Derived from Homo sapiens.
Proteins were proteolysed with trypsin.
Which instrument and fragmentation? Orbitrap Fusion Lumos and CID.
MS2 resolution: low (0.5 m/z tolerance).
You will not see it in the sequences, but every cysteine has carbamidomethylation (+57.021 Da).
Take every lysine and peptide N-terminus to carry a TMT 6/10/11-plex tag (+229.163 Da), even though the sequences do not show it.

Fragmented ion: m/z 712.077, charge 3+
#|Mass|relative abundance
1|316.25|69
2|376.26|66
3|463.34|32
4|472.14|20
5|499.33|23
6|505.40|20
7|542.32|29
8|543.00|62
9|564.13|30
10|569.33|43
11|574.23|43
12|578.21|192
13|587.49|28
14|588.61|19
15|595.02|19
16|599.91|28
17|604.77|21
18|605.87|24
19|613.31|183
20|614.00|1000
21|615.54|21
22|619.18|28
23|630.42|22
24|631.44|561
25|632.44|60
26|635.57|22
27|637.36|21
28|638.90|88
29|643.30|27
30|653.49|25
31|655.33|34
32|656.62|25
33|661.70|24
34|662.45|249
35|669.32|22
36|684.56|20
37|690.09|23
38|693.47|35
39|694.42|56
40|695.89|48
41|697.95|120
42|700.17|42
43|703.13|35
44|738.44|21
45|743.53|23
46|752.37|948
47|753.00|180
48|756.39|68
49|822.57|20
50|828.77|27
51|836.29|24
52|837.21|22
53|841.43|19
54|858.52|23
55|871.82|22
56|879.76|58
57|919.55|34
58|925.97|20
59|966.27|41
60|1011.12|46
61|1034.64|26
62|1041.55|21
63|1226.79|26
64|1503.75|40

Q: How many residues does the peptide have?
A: It has 15 residues.

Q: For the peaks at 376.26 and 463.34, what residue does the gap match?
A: Delta = 87.08; match: serine (S) (residue mass 87.03).

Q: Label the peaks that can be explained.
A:
  376.26 y1 +K
  463.34 y2 +S
  631.44 y4 +PA
  858.52 y6 +NL
  690.09 y10^2
  643.30 b4
  756.39 b5 +L
  919.55 b6 +Y
  1034.64 b7 +D
  638.90 b9^2 +LE
  695.89 b10^2 +N
  1503.75 b11 +L
  752.37 b11^2
  613.31 y4-H2O
  738.44 b5-H2O
  632.44 y4 M+1

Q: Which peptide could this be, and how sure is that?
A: NVSLLYDLENLPASK (99%)